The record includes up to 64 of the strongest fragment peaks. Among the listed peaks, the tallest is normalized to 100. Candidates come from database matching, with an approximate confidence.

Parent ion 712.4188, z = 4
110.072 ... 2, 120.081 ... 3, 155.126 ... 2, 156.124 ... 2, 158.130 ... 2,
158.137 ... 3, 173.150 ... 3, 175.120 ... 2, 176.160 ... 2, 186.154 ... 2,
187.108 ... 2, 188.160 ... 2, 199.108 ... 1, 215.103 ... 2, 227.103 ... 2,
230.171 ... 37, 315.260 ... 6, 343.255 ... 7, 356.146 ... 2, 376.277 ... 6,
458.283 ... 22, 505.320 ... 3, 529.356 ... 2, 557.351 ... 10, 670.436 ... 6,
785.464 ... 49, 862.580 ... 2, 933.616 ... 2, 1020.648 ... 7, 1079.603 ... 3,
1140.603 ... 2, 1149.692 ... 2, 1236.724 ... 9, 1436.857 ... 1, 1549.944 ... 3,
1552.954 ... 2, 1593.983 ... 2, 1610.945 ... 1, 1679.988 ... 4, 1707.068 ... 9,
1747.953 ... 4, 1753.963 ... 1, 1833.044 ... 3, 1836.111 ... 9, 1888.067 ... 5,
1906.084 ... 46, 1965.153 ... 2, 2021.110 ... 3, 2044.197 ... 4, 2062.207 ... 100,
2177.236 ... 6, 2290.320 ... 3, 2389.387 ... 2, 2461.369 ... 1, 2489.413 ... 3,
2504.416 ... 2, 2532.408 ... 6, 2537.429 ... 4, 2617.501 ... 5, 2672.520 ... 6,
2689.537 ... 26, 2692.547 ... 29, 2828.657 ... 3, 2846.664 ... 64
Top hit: (tmt)-IDVLDPEELK(tmt)SESAK(tmt)EK(tmt) (almost certain)
Modifications: a TMT 6/10/11-plex tag on the N-terminus, a TMT 6/10/11-plex tag on K10, a TMT 6/10/11-plex tag on K15 and a TMT 6/10/11-plex tag on K17; Calculated mass: 2845.6460 Da; Error: +0.0 ppm; Backbone bonds with an ion: 16 of 16; Residues the ladder does not order: none
Annotated peaks:
110.072 ... 2 unassigned, 120.081 ... 3 unassigned, 155.126 ... 2 unassigned, 156.124 ... 2 unassigned, 158.130 ... 2 unassigned,
158.137 ... 3 unassigned, 173.150 ... 3 unassigned, 175.120 ... 2 unassigned, 176.160 ... 2 unassigned, 186.154 ... 2 unassigned,
187.108 ... 2 DV-CO internal, 188.160 ... 2 unassigned, 199.108 ... 1 PE-CO internal, 215.103 ... 2 DV internal, 227.103 ... 2 PE internal,
230.171 ... 37 cleaved tag, 315.260 ... 6 a1, 343.255 ... 7 b1, 356.146 ... 2 PEE internal, 376.277 ... 6 y1,
458.283 ... 22 b2, 505.320 ... 3 y2, 529.356 ... 2 a3, 557.351 ... 10 b3, 670.436 ... 6 b4,
785.464 ... 49 b5, 862.580 ... 2 y3, 933.616 ... 2 y4, 1020.648 ... 7 y5, 1079.603 ... 3 unassigned,
1140.603 ... 2 b8, 1149.692 ... 2 y6, 1236.724 ... 9 y7, 1436.857 ... 1 unassigned, 1549.944 ... 3 unassigned,
1552.954 ... 2 unassigned, 1593.983 ... 2 y8, 1610.945 ... 1 b10, 1679.988 ... 4 unassigned, 1707.068 ... 9 y9,
1747.953 ... 4 unassigned, 1753.963 ... 1 unassigned, 1833.044 ... 3 unassigned, 1836.111 ... 9 y10, 1888.067 ... 5 unassigned,
1906.084 ... 46 unassigned, 1965.153 ... 2 y11, 2021.110 ... 3 unassigned, 2044.197 ... 4 y12-H2O, 2062.207 ... 100 y12,
2177.236 ... 6 y13, 2290.320 ... 3 y14, 2389.387 ... 2 y15, 2461.369 ... 1 unassigned, 2489.413 ... 3 unassigned,
2504.416 ... 2 y16, 2532.408 ... 6 unassigned, 2537.429 ... 4 unassigned, 2617.501 ... 5 unassigned, 2672.520 ... 6 unassigned,
2689.537 ... 26 unassigned, 2692.547 ... 29 unassigned, 2828.657 ... 3 unassigned, 2846.664 ... 64 precursor

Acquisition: The analysed material came from Homo sapiens. Recorded for this sample: strain: iPSC line with NKX2-1 GFP and SFTPC tdTomato reporters; material: iPSC-derived alveolar epithelial type 2 cells; genotype: doxycycline-inducible KRAS G12D in AAVS1; extract: whole proteome; tmt mix: doxycycline vs vehicle. Proteolysis was carried out with trypsin. Acquisition was done on Q Exactive HF-X. Fragment m/z values are singly charged equivalents where a charge could be assigned, and as recorded otherwise.